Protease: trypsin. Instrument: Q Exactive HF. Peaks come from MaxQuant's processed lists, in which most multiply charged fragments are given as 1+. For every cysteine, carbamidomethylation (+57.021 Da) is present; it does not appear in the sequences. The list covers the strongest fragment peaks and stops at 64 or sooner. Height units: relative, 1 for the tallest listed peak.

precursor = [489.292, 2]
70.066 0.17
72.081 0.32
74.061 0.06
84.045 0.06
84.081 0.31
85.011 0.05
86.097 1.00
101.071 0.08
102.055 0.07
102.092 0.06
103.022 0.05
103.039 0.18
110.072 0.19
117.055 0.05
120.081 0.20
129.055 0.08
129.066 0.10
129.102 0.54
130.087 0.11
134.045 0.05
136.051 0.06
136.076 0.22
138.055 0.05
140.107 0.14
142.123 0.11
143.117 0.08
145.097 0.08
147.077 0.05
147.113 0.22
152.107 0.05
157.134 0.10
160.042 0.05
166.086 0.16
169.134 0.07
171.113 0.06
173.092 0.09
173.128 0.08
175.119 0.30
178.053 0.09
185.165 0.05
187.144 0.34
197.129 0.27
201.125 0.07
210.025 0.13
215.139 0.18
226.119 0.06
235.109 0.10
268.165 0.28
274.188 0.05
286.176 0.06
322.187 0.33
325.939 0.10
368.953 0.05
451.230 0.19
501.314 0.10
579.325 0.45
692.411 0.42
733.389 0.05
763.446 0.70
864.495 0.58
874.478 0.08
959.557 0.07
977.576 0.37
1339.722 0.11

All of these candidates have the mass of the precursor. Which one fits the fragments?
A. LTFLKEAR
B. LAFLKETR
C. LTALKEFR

LTALKEFR (C). b and y ion matches: 4 for A, 2 for B and 9 for C.

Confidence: 99%
Ion assignments: immonium T (74.061); immonium E-H2O (84.045); immonium K-NH3 (84.081); immonium L/I (86.097); immonium E (102.055); immonium F (120.081); int TA-CO (145.097); int TA (173.092); y_1+ (175.119); a_2+ (187.144); b_2-H2O+ (197.129); b_2+ (215.139); b_3-H2O+ (268.165); b_3+ (286.176); y_2+ (322.187); y_3+ (451.230); y_4+ (579.325); y_5+ (692.411); y_6+ (763.446); y_7+ (864.495); p+ (977.576)